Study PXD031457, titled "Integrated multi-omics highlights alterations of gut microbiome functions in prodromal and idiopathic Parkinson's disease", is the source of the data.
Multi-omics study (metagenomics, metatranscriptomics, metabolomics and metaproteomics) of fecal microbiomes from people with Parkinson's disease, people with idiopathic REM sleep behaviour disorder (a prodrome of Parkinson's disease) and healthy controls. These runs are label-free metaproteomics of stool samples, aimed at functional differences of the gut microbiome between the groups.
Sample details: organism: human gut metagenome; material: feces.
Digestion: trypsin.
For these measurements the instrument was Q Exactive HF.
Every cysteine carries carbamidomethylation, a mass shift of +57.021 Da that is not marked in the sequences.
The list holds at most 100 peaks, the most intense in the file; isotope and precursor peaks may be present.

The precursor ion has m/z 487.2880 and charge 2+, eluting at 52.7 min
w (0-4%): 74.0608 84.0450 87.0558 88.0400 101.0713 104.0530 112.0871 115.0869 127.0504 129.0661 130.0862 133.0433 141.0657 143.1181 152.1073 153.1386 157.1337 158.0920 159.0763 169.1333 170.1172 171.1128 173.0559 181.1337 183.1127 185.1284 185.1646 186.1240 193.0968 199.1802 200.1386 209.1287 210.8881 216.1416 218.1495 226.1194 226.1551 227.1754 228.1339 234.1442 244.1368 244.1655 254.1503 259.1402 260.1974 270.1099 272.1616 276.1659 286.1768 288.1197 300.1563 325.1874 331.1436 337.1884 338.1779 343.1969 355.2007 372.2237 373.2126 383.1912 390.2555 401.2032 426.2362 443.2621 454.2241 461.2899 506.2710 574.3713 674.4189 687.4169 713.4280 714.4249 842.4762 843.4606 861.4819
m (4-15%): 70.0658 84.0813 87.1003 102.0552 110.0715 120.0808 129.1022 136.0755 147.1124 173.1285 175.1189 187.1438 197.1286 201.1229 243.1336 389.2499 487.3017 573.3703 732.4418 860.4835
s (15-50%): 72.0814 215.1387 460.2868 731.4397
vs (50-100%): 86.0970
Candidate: LEGTIALTR
ID confidence: 99%
Runners-up: nothing close
Molecular formula: C42H76N12O14
Intensity explained: 65%
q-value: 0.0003
Stretches of unproven order: none
Fragment assignments: 86.0970 imm(L/I), 215.1387 a2, 731.4397 y7, 460.2868 y4, 243.1336 b2, 175.1189 y1, 573.3703 y5, 732.4418 y7 isotope, 102.0552 imm(E), 860.4835 y8, 87.1003 imm(L/I) isotope, 389.2499 y3, 713.4280 y7-H2O, 84.0450 imm(E-H2O), 216.1416 a2 isotope, 861.4819 y8 isotope, 259.1402 y2-NH3, 674.4189 y6, 343.1969 GTIA internal, 158.0920 y1-NH3, 276.1659 y2, 185.1284 IA internal, 157.1337 IA-CO internal, 74.0608 imm(T), 383.1912 b4-H2O, 372.2237 y3-NH3, 270.1099 EGT-H2O internal, 461.2899 y4 isotope, 300.1563 b3, 574.3713 y5 isotope, 272.1616 a3, 443.2621 y4-NH3, 842.4762 y8-H2O, 159.0763 GT internal, 714.4249 y7-H2O isotope, 288.1197 EGT internal, 112.0871 imm(R-NH3), 244.1368 b2 isotope, 401.2032 b4, 141.0657 GT-H2O internal, 286.1768 TIA internal, 843.4606 y8-NH3, 390.2555 y3 isotope